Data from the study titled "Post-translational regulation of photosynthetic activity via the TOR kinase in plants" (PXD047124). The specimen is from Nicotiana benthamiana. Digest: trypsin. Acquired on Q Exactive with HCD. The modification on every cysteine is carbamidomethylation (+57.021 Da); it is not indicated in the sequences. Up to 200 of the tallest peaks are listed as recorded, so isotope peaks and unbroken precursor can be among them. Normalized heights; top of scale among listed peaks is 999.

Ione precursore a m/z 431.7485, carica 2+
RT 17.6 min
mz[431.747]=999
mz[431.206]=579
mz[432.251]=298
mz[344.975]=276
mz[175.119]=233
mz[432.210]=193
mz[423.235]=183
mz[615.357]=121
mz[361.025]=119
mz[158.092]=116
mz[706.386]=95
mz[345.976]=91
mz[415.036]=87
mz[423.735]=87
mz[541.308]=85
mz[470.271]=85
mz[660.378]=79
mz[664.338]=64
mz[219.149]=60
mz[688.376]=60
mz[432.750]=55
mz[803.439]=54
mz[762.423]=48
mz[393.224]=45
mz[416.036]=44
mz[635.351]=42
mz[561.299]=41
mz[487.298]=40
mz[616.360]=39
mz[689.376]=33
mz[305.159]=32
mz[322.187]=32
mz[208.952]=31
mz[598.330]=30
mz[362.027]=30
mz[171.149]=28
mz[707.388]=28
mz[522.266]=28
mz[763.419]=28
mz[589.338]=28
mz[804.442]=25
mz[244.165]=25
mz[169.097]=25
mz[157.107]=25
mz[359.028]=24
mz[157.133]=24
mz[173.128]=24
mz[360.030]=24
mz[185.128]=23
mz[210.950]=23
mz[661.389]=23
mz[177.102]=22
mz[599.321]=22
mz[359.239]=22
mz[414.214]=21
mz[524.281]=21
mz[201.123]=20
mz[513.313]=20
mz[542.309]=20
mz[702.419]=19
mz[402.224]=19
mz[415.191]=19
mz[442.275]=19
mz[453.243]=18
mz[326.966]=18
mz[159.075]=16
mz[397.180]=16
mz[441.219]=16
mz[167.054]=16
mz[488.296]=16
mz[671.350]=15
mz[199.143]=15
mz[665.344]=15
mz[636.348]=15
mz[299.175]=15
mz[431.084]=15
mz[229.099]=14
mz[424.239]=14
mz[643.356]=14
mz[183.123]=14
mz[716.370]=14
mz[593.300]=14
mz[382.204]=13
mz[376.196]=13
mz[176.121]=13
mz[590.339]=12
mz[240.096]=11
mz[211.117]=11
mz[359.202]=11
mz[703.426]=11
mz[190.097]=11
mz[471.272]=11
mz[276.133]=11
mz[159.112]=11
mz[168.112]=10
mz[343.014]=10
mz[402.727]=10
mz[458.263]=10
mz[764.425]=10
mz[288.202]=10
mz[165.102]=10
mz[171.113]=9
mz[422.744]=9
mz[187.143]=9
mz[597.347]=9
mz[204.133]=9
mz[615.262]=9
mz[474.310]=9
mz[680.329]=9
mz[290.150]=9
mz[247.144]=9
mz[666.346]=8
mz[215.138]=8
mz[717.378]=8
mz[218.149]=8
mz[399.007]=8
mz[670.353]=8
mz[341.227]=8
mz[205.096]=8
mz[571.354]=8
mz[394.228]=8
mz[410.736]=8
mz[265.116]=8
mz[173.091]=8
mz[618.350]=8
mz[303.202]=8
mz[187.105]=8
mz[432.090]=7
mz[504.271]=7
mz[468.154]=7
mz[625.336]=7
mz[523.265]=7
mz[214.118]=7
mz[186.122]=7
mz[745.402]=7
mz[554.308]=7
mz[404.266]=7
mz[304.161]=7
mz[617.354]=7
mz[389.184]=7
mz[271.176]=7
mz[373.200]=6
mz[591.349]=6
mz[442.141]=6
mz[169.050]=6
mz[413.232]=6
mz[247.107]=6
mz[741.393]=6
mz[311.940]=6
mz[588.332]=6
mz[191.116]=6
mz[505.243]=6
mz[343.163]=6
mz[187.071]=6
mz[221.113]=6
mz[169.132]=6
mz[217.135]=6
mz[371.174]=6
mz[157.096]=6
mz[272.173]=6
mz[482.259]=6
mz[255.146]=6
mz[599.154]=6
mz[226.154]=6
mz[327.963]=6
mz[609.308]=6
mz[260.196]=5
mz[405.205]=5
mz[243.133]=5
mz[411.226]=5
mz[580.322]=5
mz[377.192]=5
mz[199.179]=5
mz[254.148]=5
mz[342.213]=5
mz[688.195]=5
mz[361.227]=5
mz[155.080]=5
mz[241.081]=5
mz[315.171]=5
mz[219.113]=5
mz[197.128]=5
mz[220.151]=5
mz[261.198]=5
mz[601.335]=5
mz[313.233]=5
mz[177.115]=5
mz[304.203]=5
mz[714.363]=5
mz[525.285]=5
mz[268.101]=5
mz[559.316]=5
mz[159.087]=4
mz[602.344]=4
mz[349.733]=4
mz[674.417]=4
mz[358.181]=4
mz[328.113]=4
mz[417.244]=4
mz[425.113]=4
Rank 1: RALEAFR
Certainty: 99%
Modifications: none
Calculated monoisotopic mass: 861.4821 Da
Mass error: +0.4 ppm
Share of listed intensity explained: 46%
Cleavages seen: 6 of 6
Precursor neutral mass: 861.482 Da
Residues whose order the peaks leave open: none
Assigned peaks: 431.747 = p^2; 432.251 = p^2 iso1; 175.119 = y(1); 423.235 = p-17^2; 158.092 = y(1)-17; 706.386 = y(6); 423.735 = p-17^2 iso1; 541.308 = b(5); 470.271 = b(4); 660.378 = a(6); 688.376 = b(6); 432.750 = p^2 iso2; 393.224 = y(3); 635.351 = y(5); 689.376 = b(6) iso1; 305.159 = y(2)-17; 322.187 = y(2); 707.388 = y(6) iso1; 522.266 = y(4); 157.107 = y(1)-18; 524.281 = b(5)-17; 513.313 = a(5); 542.309 = b(5) iso1; 442.275 = a(4); 453.243 = b(4)-17; 671.350 = b(6)-17; 424.239 = p-17^2 iso2; 376.196 = y(3)-17; 176.121 = y(1) iso1; 211.117 = b(2)-17; 471.272 = b(4) iso1; 422.744 = p-18^2; 341.227 = b(3); 394.228 = y(3) iso1; 523.265 = y(4) iso1; 505.243 = y(4)-17; 313.233 = a(3); 525.285 = b(5)-17 iso1
Likely interfering peptide: VFQQALR [z=2] - 247.144 = b(2); 288.202 = y(2); 359.239 = y(3); 487.298 = y(4); 615.357 = y(5); 762.423 = y(6)